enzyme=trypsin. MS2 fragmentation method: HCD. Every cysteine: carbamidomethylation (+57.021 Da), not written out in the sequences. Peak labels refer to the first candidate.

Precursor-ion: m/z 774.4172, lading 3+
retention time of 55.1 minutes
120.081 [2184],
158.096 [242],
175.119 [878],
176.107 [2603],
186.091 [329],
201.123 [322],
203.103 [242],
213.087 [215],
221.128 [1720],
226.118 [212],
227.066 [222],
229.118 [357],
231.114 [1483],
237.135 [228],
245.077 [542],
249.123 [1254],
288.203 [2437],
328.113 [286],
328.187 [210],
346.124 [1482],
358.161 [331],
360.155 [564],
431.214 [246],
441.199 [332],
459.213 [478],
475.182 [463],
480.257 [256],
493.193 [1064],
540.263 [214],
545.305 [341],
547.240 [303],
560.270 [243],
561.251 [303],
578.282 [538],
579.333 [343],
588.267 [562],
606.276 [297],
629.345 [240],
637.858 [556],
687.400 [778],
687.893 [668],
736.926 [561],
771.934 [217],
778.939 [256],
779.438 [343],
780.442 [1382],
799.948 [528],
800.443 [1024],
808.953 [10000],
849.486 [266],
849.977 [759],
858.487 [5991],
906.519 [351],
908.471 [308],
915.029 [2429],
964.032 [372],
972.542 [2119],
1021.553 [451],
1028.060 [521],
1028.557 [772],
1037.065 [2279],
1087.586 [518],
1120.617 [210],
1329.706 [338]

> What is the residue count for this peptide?
20 residues.

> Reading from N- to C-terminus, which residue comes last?
Arginine, symbol R.

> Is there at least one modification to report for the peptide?
No, none.

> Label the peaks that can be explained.
120.08 is imm(F), 175.12 is y1, 201.12 is int LS, 221.13 is a2, 227.07 is int ED-H2O, 229.12 is int DL, 231.11 is b2-H2O, 237.14 is int VH, 245.08 is int ED, 249.12 is b2, 288.20 is y2, 328.11 is int TED-H2O, 328.19 is int DLV, 346.12 is int TED, 358.16 is int EDL, 360.16 is b3-H2O, 475.18 is b4-H2O, 493.19 is b4, 545.31 is y4, 578.28 is a5, 588.27 is b5-H2O, 606.28 is b5, 629.35 is y10-NH3++, 637.86 is y10++, 736.93 is y12++, 771.93 is y13-NH3++, 780.44 is y13++, 799.95 is y14-H2O++, 800.44 is y14-NH3++, 808.95 is y14++, 849.49 is y15-H2O++, 849.98 is y15-NH3++, 858.49 is y15++, 906.52 is y16-NH3++, 908.47 is y7-NH3, 915.03 is y16++, 964.03 is y17-NH3++, 972.54 is y17++, 1021.55 is y8-NH3, 1028.06 is y18-H2O++, 1028.56 is y18-NH3++, 1037.07 is y18++, 1087.59 is y19++, 1120.62 is y9-NH3

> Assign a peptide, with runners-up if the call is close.
FTEDLVGSVVHVLSHRQELR
Conf.: confident

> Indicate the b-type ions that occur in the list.
b2, b4 and b5.

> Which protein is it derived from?
MTOR-associated protein MEAK7 (MEAK7, Q6P9B6), residues 129 to 148.